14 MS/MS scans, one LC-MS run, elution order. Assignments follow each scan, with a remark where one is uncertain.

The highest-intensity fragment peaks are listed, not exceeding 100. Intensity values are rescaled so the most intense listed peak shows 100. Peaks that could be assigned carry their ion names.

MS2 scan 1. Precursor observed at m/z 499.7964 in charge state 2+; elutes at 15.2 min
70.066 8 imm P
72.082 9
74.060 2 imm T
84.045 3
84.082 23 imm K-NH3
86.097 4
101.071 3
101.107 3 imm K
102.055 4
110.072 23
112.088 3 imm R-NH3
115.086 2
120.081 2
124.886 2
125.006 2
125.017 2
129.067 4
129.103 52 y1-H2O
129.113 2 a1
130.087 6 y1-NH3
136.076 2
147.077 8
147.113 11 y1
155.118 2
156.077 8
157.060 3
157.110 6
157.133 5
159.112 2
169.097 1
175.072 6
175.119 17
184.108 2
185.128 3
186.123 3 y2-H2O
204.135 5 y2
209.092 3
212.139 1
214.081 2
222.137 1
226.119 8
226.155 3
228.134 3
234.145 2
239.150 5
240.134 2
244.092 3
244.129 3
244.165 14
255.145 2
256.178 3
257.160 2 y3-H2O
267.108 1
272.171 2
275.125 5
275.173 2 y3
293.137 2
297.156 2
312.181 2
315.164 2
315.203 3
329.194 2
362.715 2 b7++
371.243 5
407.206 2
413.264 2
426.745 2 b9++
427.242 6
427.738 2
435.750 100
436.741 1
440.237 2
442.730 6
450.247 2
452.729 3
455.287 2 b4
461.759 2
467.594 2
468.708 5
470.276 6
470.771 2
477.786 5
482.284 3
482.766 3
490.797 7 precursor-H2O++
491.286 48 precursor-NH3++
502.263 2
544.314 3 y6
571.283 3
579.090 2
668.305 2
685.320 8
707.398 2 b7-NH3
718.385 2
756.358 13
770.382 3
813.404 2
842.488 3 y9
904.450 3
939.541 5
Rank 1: RAARPATAGK
Probability: 99%
Error: +0.1 ppm | Species: Homo sapiens | Neutral mass: 997.578 Da | Stretches of unproven order: A2-R4, P5-T7

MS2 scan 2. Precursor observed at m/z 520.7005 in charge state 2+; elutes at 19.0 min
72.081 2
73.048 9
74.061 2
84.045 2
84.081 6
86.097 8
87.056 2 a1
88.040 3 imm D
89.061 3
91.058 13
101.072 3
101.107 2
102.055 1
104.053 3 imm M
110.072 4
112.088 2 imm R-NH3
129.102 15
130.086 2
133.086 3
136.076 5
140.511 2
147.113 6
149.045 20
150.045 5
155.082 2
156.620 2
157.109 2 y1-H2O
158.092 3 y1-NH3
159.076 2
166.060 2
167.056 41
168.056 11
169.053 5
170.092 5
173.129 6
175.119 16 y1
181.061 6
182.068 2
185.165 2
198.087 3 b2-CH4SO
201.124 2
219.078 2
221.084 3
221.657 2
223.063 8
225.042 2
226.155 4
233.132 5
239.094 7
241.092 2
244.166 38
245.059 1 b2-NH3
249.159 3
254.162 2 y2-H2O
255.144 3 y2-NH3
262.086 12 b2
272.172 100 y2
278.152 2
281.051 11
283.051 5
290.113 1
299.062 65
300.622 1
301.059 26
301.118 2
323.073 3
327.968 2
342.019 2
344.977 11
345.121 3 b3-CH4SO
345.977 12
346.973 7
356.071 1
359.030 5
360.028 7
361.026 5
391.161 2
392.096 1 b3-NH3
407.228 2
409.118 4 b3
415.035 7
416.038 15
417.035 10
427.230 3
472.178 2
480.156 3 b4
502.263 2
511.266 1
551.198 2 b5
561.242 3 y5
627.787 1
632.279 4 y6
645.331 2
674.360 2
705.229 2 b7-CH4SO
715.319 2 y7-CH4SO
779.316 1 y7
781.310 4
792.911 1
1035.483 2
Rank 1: NM(+15.99)M(+15.99)AACDPR
Probability: 99%
Error: -2.0 ppm | Neutral mass: 1039.386 Da | Stretches of unproven order: N1-M2, C6-D7

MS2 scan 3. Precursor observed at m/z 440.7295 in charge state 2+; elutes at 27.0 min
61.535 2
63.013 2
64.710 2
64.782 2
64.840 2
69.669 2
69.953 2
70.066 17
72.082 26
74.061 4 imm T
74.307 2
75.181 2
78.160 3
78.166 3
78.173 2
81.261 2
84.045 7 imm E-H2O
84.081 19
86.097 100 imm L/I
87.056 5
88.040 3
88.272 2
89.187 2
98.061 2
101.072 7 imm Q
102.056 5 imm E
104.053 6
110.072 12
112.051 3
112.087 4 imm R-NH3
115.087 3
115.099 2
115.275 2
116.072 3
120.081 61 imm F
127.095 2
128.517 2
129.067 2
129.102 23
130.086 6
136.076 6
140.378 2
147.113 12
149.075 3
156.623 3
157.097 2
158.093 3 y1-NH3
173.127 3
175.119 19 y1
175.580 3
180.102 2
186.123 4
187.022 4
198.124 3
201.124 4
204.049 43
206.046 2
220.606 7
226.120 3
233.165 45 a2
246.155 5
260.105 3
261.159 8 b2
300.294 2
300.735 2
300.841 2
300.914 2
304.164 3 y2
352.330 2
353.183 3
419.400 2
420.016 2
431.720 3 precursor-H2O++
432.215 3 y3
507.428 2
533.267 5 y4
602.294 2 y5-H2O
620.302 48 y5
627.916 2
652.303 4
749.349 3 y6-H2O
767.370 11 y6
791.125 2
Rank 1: LFSTQER
Probability: 99%
Error: -0.7 ppm | Species: Homo sapiens | Neutral mass: 879.444 Da | Stretches of unproven order: none

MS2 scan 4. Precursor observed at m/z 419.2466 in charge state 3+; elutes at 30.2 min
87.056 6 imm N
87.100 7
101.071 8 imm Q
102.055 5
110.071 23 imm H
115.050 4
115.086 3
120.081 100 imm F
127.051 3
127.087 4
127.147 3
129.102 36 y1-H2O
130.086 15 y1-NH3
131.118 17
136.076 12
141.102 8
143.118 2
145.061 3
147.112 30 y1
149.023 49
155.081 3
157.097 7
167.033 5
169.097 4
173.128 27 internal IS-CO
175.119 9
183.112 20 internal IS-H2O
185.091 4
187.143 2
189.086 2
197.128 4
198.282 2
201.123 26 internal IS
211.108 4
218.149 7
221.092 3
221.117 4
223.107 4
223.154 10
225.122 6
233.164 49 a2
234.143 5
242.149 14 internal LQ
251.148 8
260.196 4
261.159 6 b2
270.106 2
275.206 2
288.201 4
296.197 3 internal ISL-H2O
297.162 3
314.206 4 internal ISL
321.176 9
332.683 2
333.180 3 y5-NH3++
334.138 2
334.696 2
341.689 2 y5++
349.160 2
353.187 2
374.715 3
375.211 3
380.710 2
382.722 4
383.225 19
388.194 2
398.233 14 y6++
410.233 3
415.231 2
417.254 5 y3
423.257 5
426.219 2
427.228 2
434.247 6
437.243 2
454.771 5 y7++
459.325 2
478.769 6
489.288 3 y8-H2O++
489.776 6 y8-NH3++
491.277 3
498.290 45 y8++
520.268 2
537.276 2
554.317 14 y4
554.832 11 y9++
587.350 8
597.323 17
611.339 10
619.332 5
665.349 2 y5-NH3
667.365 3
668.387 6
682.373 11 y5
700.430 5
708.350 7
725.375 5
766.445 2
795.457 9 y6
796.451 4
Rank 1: FISLLQHNRK
Probability: 99%
Error: -1.4 ppm | Species: Homo sapiens | Neutral mass: 1254.718 Da | Stretches of unproven order: N8-R9

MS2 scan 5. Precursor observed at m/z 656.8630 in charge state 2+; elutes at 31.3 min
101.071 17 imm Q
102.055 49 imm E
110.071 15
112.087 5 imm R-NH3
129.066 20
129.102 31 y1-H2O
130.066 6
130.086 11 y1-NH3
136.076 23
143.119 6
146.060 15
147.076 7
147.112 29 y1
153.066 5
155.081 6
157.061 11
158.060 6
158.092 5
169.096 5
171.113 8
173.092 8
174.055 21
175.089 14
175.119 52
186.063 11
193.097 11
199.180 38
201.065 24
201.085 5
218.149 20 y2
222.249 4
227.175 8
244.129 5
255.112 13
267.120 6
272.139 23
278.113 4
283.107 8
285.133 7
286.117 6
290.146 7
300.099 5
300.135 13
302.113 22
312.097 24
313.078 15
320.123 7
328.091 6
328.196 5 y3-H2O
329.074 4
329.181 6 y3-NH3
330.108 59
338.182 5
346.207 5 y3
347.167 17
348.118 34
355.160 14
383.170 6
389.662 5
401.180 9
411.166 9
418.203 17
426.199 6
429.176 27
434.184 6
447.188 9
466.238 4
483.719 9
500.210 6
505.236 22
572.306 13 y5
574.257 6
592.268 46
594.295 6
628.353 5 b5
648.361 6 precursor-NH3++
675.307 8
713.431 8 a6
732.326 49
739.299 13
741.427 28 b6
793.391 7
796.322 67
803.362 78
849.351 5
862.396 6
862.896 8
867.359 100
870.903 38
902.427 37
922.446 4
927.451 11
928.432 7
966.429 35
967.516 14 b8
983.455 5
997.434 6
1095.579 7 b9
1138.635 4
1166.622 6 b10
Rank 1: REQITLPEQAK
Probability: 90%
Error: -2.4 ppm | Species: Homo sapiens | Neutral mass: 1311.711 Da | Stretches of unproven order: R1-T5, P7-E8

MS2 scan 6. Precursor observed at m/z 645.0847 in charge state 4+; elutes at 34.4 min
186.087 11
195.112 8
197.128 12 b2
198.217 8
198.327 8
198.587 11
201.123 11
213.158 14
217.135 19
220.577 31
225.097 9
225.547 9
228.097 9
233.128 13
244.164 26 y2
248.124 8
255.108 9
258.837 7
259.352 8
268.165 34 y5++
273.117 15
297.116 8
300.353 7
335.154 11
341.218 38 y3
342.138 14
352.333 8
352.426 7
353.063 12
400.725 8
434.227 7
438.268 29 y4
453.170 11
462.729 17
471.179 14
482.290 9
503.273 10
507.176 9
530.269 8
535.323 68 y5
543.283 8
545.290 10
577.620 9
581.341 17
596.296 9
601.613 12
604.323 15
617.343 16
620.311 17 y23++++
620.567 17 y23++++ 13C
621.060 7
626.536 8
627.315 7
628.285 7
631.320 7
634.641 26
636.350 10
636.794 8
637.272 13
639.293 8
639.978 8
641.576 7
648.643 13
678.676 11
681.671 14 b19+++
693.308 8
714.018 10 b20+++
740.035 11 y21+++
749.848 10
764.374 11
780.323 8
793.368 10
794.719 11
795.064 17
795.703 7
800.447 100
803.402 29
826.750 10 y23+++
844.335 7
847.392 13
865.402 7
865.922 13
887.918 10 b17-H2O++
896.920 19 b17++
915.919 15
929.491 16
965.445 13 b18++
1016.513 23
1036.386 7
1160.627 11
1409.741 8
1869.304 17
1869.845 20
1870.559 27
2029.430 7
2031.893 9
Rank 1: VPYGKGPSFNQERGTSSHLPPPPK
Probability: 90%
Error: -1.5 ppm | Species: Homo sapiens | Neutral mass: 2576.310 Da | Stretches of unproven order: G4-S17, P23-K24

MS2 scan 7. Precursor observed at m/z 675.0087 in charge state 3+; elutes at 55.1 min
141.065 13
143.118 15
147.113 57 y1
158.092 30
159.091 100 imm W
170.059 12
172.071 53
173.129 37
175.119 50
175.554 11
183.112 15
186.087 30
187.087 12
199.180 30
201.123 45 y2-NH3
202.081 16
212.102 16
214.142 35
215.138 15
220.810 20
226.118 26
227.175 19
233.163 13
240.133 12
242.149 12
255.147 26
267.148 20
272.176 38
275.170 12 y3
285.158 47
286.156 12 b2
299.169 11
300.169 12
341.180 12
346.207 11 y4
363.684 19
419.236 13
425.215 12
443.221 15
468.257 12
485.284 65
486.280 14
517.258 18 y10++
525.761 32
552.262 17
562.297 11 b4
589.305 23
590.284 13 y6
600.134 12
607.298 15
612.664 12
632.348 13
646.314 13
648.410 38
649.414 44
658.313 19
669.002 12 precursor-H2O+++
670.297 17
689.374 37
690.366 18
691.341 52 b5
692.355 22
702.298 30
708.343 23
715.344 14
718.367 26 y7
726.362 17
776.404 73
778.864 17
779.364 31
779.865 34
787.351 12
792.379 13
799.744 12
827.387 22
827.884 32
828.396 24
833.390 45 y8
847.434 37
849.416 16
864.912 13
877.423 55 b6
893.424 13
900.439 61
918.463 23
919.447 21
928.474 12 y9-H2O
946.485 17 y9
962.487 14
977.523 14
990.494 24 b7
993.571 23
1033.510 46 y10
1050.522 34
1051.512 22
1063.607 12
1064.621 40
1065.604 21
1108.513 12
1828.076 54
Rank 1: ERLYEWISIDKDEAGAK
Probability: 99%
Error: -0.8 ppm | Species: Homo sapiens | Neutral mass: 2022.004 Da | Stretches of unproven order: E1-R2, L3-Y4, D12-E13, G15-A16

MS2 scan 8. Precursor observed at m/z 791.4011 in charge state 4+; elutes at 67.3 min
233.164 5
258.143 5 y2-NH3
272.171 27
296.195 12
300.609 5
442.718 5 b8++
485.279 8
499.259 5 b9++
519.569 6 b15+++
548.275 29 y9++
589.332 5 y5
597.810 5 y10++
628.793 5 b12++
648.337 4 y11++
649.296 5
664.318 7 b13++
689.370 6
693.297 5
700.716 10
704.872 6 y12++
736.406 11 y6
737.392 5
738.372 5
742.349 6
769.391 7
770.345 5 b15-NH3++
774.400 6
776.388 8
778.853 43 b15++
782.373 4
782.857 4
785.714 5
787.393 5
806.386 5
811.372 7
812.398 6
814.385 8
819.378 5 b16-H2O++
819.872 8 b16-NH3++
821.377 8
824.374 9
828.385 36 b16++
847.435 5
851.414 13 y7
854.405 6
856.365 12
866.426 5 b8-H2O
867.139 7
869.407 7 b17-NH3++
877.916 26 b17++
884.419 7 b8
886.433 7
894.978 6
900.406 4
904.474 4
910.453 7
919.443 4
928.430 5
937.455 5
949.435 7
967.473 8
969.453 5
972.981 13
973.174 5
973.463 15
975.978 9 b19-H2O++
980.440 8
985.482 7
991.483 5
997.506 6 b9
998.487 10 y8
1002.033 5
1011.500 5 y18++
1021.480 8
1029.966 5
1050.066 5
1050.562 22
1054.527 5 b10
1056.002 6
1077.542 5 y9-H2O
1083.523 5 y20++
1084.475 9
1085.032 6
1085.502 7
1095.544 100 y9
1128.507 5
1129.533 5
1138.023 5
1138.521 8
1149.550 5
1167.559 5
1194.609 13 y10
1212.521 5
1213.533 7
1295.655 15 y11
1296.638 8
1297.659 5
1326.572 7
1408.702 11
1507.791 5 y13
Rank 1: MKETAHSVLGSDANDVVITVPFDFGEKQK
Probability: 99%
Error: +1.6 ppm | Species: Homo sapiens | Neutral mass: 3161.575 Da | Stretches of unproven order: M1-V8, N14-D15, G25-K29

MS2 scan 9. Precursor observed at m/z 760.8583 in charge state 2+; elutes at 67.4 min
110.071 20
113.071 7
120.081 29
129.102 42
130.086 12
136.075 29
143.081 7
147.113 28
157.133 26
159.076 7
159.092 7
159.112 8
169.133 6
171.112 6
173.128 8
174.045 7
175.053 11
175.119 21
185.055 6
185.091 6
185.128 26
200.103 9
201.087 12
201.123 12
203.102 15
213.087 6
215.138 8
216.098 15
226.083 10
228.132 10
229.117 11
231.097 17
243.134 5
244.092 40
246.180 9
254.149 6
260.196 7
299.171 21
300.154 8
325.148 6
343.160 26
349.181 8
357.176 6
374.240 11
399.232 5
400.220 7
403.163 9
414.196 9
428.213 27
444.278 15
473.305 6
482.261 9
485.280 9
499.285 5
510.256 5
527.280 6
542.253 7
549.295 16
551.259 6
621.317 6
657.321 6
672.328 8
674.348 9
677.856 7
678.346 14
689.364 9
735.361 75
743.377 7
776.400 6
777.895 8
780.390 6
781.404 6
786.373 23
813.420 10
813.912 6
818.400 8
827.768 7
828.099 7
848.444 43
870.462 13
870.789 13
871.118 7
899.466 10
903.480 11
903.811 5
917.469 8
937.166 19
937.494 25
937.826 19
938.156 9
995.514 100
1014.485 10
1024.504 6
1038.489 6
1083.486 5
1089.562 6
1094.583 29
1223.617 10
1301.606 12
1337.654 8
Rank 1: unassigned
Neutral mass: 1519.702 Da
Seems to contain ions of: ALNEVFIGESLSSR, 2+, precursor 761.40. Ions: y1 175.119, b2 185.128, b3 299.171, y3 349.181, b4 428.213, b5 527.280, y5 549.295, b6 674.348, y6 678.346, y7 735.361, y8 848.444, y9 995.514, y10 1094.583

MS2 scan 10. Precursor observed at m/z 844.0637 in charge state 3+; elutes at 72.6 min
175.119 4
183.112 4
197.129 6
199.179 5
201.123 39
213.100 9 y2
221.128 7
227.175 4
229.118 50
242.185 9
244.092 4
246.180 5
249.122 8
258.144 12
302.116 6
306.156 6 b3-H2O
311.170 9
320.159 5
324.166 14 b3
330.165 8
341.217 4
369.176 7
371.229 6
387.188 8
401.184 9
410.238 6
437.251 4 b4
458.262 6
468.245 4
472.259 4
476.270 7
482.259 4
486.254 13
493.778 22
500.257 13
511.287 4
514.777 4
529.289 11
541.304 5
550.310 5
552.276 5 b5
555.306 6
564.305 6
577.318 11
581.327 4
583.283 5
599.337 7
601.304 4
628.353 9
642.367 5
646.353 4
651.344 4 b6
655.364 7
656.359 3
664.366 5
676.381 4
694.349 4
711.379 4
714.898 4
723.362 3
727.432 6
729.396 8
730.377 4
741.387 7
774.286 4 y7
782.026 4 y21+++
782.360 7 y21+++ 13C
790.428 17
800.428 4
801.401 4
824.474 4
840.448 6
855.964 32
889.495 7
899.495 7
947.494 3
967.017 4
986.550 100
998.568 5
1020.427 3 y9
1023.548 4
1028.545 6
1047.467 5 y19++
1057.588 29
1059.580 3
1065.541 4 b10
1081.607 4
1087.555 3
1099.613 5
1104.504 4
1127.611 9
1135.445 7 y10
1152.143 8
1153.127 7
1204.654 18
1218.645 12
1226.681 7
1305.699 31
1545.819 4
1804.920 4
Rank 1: VSHIDVITAEMAKDFVEDDTTHG
Probability: 90%
Error: -0.0 ppm | Species: Homo sapiens | Neutral mass: 2529.169 Da | Stretches of unproven order: V1-S2, I7-E10, M11-K13, F15-V16, E17-T21, H22-G23
Likely co-fragmented peptide: VETGVLKPGM(+15.99)VVTFAPVNVTTEVK, 3+, precursor 844.46. Ions: b2 229.118, y2 246.180, b3 330.165, b4 387.188, y4 476.270, b5 486.254, y5 577.318, b6 599.337, y6 676.381, b7 727.432, y7 790.428, y8 889.495, y9 986.550, b10 1028.545, y10 1057.588, b11 1127.611, y11 1204.654, b12 1226.681, y12 1305.699

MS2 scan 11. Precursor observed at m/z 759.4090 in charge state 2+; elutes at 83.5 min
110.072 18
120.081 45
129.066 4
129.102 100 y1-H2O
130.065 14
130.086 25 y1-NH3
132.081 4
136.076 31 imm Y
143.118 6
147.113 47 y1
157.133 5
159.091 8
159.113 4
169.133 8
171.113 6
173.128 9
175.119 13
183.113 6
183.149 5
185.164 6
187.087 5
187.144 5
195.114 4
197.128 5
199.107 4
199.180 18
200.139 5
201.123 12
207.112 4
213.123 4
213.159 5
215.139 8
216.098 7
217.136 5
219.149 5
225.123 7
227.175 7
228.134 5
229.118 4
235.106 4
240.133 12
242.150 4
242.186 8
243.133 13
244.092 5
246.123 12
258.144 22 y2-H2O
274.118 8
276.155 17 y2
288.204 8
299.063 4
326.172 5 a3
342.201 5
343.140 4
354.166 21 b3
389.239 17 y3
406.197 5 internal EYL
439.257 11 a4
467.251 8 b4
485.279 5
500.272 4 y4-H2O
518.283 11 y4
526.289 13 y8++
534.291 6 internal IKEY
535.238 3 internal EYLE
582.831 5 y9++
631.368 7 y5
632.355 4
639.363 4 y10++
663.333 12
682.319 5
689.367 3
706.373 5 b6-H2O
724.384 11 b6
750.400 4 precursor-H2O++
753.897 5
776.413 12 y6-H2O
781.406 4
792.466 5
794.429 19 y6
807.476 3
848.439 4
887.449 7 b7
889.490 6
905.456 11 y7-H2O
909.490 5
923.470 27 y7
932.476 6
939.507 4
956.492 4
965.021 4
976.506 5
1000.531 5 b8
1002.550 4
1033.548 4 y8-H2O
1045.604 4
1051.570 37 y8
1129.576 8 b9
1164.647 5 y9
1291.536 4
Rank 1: (-17.03)-QELIKEYLELEK
Probability: 99%
Error: +0.6 ppm | Species: Homo sapiens | Neutral mass: 1516.803 Da | Stretches of unproven order: Q1-E2

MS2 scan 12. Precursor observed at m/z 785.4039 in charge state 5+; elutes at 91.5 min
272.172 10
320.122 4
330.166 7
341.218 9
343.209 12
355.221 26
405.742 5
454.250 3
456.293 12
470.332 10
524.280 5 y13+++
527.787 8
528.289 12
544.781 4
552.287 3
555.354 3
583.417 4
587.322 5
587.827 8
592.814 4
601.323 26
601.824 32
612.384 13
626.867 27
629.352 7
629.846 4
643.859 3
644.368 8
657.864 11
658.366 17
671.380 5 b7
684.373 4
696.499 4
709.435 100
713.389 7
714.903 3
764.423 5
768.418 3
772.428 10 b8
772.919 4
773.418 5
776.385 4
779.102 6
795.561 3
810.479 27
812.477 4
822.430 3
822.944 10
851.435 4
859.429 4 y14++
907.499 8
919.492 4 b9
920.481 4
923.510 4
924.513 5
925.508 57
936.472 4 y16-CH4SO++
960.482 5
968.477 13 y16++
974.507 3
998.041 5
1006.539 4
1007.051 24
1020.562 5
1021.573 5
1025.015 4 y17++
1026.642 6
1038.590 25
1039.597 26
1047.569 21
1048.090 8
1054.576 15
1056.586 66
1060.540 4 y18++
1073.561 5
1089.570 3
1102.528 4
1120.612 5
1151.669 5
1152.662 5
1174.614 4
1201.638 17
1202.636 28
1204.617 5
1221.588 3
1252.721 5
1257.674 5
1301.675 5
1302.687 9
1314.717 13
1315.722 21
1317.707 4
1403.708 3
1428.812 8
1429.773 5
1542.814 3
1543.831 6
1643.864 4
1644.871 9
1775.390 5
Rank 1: SRGIGTVTFEQSIEAVQAISMFNGQLLFDRPM(+15.99)HVK
Probability: 30%
Not ruled out: SRGIGTVTFEQSIEAVQAISM(+15.99)FNGQLLFDRPMHVK (prob. 25%)
Neutral mass: 3921.983 Da

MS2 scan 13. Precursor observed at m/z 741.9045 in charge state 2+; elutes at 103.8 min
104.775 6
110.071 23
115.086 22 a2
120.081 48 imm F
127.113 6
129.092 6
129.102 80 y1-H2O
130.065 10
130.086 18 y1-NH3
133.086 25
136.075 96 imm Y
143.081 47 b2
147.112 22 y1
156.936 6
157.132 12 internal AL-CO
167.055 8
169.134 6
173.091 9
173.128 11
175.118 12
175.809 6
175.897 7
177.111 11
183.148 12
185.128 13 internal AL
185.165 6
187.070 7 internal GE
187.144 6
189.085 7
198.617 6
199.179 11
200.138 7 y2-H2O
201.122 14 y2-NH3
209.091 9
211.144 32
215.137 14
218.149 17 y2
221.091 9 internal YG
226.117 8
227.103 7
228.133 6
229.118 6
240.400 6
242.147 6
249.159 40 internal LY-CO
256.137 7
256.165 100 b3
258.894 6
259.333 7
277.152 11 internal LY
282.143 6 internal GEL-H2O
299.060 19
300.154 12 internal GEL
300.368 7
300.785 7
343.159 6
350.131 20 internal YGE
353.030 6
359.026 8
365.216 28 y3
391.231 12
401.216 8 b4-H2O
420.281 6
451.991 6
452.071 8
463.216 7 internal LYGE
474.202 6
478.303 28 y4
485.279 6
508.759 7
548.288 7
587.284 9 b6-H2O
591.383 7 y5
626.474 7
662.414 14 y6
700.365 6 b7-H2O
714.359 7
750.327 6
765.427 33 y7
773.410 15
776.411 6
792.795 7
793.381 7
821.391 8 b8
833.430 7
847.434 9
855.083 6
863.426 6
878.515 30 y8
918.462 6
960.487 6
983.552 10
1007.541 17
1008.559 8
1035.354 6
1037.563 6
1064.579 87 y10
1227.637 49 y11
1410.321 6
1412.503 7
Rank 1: AALYGELCALLFAK
Probability: 99%
Error: -0.5 ppm | Species: Homo sapiens | Neutral mass: 1481.794 Da | Stretches of unproven order: G5-E6

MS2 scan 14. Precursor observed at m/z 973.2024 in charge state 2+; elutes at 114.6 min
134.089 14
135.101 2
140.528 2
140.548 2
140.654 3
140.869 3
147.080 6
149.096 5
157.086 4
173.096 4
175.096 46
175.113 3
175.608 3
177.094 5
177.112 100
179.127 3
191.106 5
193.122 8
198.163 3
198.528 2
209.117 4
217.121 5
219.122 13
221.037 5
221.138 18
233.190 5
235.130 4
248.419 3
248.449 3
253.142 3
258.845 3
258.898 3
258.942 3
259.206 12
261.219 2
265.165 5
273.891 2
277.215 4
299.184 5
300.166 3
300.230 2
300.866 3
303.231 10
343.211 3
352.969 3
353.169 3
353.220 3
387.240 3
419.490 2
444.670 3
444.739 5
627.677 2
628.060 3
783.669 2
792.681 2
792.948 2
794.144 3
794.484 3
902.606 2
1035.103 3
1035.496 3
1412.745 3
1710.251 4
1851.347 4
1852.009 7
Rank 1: unidentified
Neutral mass: 1944.390 Da

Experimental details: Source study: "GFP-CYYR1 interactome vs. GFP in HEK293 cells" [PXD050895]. Species of origin: Homo sapiens. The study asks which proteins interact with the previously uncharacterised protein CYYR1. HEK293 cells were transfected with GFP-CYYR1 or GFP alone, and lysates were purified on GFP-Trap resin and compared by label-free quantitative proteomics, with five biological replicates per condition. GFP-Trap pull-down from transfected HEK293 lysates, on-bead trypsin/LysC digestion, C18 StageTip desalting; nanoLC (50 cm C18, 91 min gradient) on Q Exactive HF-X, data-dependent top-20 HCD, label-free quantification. Recorded for this sample: strain: HEK293; material: cell lysate; extract: GFP-Trap affinity pull-down. The peptides come from proteins digested with trypsin. Fragment spectra were generated by HCD and measured on Q Exactive HF-X.